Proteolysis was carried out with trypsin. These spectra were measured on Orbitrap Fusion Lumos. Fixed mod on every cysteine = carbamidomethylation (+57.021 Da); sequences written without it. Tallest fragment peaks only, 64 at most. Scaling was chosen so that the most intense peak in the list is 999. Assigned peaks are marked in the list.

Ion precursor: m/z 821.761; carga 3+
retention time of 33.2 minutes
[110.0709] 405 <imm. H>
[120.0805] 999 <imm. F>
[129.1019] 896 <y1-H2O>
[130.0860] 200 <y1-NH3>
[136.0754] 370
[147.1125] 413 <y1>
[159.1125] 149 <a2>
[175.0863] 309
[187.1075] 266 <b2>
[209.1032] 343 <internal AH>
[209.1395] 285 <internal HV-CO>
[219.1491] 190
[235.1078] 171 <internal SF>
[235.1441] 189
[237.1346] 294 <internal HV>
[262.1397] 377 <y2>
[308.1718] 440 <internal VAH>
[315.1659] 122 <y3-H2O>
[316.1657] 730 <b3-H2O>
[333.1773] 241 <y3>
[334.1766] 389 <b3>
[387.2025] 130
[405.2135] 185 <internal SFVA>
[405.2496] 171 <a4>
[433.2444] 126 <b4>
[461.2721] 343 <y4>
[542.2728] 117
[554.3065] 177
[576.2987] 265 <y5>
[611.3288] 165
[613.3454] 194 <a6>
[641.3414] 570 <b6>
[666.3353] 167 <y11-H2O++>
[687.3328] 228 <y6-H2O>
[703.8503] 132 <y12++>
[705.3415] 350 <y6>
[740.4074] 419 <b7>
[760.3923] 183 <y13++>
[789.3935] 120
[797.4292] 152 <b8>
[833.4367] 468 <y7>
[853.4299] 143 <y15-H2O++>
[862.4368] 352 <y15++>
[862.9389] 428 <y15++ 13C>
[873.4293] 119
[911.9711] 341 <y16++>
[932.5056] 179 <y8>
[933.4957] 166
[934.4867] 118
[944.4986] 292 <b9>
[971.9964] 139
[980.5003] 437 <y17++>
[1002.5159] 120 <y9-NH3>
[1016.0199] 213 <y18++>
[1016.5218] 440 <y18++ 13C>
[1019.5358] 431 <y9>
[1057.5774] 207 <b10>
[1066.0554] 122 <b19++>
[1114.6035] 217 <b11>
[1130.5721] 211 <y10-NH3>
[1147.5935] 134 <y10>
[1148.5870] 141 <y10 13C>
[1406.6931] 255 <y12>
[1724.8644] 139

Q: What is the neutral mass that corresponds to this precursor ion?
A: 2462.261 Da [(m/z − 1.00728) × 3].

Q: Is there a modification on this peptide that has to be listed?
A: Yes. The peptide carries the following: oxidation on W12.

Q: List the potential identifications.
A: VSFVAHVGFLGW(ox)QSVKEDKADK, probability 0.90

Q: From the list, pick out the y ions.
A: y1, y2, y3, y4, y5, y6, y7, y8, y9, y10, y12, y13, y15, y16, y17 and y18.